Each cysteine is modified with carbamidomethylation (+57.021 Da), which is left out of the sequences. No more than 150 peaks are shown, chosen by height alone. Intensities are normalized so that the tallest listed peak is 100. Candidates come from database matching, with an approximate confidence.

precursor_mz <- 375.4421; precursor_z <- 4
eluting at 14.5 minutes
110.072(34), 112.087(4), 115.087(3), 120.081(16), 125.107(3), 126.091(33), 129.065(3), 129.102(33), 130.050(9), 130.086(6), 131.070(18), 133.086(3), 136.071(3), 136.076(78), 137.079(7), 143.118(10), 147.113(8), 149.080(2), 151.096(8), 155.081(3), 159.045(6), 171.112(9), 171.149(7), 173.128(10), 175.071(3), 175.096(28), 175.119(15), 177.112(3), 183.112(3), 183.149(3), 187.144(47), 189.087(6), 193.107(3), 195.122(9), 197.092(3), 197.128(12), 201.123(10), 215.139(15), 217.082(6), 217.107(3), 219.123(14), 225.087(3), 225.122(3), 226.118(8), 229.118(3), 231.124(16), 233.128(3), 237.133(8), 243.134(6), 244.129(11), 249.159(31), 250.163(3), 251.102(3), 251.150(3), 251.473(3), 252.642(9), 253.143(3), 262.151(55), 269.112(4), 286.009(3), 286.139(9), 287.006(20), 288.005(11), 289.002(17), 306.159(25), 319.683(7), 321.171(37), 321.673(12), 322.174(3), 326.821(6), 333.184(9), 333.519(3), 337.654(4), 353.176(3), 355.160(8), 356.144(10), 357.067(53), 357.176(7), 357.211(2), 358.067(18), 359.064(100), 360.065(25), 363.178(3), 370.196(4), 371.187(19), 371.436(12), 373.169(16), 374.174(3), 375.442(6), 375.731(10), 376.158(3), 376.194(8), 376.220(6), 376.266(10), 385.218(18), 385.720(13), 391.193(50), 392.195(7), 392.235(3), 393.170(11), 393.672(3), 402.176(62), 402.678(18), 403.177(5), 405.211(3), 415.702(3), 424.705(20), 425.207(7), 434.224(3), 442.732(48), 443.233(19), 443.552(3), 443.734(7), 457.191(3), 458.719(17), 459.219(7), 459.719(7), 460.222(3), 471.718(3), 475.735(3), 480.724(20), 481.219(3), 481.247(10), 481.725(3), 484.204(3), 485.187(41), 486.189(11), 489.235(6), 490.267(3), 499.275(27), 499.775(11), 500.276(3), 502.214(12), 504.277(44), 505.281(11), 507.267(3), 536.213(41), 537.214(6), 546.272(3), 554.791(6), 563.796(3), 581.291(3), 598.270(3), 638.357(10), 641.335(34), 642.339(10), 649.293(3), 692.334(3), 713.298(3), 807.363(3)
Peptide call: [Acetyl]-KDSELDKHLESR (high, 99%)
Modified residues: acetylation on the N-terminus | Chemical formula: C62H103N19O24 | Monoisotopic mass: 1497.7423 Da | Intensity explained: 38% | From protein: Protein phosphatase 1B (PPM1B, O75688) | Protein positions: 308-319 | Organism: Homo sapiens | Order not shown by the fragments: none
Peak identities: y2 (262.151), y3 (391.193), y7 2+ (442.732), y4 (504.277), b4-NH3 (485.187), y5 2+ (321.171), H immonium (110.072), y5 (641.335), y8 2+ (499.275), y7 2+ M+1 (443.233), precursor-NH3 4+ (371.187), y6 2+ (385.218), b3 (373.169), y1 (175.119), y6 2+ M+1 (385.720), b4 (502.214), y5 2+ M+1 (321.673), precursor-NH3 4+ M+1 (371.436), y4 M+1 (505.281), b4-NH3 M+1 (486.189), y8 2+ M+1 (499.775), y4-NH3 2+ (244.129), a1 (143.118), y5 M+1 (642.339), b3-NH3 (356.144), b2 (286.139), y8 3+ (333.184), y4 2+ (252.642), b1 (171.112), b3-H2O (355.160), y7 2+ M+2 (443.734), y3 M+1 (392.195), precursor 4+ (375.442), b8-H2O 2+ (489.235), b9 3+ (370.196), R-NH3 immonium (112.087), b2-NH3 (269.112), b6-NH3 (713.298), b4-H2O (484.204), y11 3+ (443.552), y5 2+ M+2 (322.174), y9 2+ (563.796), y8 3+ M+1 (333.519), y8-H2O 2+ (490.267), y4 2+ M+1 (253.143), b9-NH3 2+ (546.272), b3 M+1 (374.174), y10 3+ (405.211), y8 2+ M+2 (500.276), b5-NH3 (598.270), internal LDK (357.211)

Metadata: The biological source of the sample is Homo sapiens. Sample conditions: strain: A549; material: cells; treatment: TNF-alpha; extract: FLAG-TNF receptor complex pull-down, in-gel digestion; method: SILAC labelling; fraction: 5. Digestion enzyme: trypsin. Fragmentation mode: HCD.